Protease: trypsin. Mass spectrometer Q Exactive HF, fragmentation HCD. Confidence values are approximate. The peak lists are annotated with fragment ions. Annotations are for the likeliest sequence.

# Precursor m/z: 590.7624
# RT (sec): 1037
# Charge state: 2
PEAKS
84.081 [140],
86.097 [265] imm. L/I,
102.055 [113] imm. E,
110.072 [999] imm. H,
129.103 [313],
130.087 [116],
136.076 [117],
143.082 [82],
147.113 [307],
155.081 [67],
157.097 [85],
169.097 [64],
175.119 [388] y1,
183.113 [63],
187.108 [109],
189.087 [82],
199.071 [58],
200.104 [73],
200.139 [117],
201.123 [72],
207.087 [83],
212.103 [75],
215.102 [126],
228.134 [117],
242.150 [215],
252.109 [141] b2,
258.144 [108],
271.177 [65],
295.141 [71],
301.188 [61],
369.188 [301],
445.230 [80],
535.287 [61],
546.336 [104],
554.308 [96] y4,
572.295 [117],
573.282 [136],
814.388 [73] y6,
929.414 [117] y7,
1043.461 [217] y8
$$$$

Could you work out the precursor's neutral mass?
In daltons, 1179.510, from (m/z − 1.00728) × 2.

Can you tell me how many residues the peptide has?
9 residues in total.

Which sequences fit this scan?
HNDMEHLER
Probability correct: 99%